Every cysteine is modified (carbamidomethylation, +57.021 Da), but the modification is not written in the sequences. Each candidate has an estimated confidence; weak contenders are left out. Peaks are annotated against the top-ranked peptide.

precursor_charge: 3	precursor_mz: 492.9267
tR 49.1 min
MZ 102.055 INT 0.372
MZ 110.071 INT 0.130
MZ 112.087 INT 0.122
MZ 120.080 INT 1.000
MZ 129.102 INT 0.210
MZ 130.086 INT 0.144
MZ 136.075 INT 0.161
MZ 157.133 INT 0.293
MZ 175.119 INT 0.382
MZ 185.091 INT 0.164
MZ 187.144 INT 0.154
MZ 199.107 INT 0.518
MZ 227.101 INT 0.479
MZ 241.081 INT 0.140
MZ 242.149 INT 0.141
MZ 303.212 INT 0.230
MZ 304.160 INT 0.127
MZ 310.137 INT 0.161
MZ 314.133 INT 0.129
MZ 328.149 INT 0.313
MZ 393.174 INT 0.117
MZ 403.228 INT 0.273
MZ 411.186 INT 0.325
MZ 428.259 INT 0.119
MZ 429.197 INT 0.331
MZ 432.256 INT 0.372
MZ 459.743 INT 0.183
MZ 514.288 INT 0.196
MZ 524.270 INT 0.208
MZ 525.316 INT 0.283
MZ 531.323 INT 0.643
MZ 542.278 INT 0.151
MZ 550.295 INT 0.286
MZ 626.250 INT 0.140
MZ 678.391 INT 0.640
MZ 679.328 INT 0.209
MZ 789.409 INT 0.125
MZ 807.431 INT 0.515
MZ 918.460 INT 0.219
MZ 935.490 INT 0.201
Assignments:
mz,ion
303.212,y2
432.256,y3
531.323,y4
678.391,y5
807.431,y6
935.490,y7
227.101,b2
328.149,b3
429.197,b4
542.278,b5
129.102,y1-18
130.086,y1-17
918.460,y7-17
310.137,b3-18
411.186,b4-18
524.270,b5-18
199.107,a2
514.288,a5
242.149,int(LQ)
102.055,Imm-E
112.087,Imm-R-17
120.080,Imm-F
Likeliest peptide: PETTLQEFVERK (confidence 99%)
Theoretical neutral mass: 1475.7620 Da; Error: -2.5 ppm; Backbone bonds with an ion: 9 of 11; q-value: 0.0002; Source protein: DNA-directed RNA polymerase subunit beta (rpoB, A0A0K2GAJ6); Location: 2-13; Species: Nitrospira moscoviensis; Neutral mass: 1475.758 Da

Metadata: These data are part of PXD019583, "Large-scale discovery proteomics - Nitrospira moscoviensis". The origin of the sample is Nitrospira moscoviensis. Conditions of this sample: run type: fraction series; strain: M-1; genome: NZ_CP011801.1; material: cells; medium: NOB mineral salts medium with nitrite; setting: membrane bioreactor, steady state; extract: soluble protein fraction, high pH reversed-phase fractionated; fraction: high pH fraction 3. Proteolytic enzyme: trypsin. MS instrument: Q Exactive.